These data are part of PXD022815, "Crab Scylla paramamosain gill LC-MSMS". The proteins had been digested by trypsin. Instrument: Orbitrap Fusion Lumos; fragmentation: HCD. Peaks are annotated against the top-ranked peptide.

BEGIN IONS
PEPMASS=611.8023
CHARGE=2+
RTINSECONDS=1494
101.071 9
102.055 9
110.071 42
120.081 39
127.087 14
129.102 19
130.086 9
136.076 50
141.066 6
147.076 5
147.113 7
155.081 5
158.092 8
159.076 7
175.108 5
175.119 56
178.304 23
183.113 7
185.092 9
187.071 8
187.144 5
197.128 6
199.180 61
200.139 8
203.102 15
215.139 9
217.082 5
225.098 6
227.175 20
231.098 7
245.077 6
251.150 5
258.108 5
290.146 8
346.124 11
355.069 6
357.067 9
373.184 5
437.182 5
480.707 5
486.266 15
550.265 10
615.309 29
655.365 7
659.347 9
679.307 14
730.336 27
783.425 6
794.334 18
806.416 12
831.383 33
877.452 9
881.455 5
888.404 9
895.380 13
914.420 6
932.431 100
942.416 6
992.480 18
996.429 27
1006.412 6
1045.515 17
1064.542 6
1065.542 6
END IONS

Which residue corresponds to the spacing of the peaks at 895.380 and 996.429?
The match is threonine (T): gap 101.049, residue mass 101.048.

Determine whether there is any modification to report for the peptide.
Yes, it bears oxidation on M8.

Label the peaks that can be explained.
175.12,y1+ +R
290.15,y2+ +D
437.18,y3+ +M(ox)
550.27,y4+ +L
679.31,y5+ +E
794.33,y6+ +D
895.38,y7+ +T
996.43,y8+ +T
227.18,b2+ +IL
158.09,y1-NH3+
373.18,y3-CH4SO+
486.27,y4-CH4SO+
615.31,y5-CH4SO+
730.34,y6-CH4SO+
831.38,y7-CH4SO+
932.43,y8-CH4SO+
1045.52,y9-CH4SO+
199.18,a2+
346.12,TDE internal
102.06,imm E

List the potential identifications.
1) ILTTDELM(ox)DR, firm, 99%

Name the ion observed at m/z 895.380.
The peak at m/z 895.380 is assigned to y7+, which represents the last 7 residues (TDELMDR), charge 1+.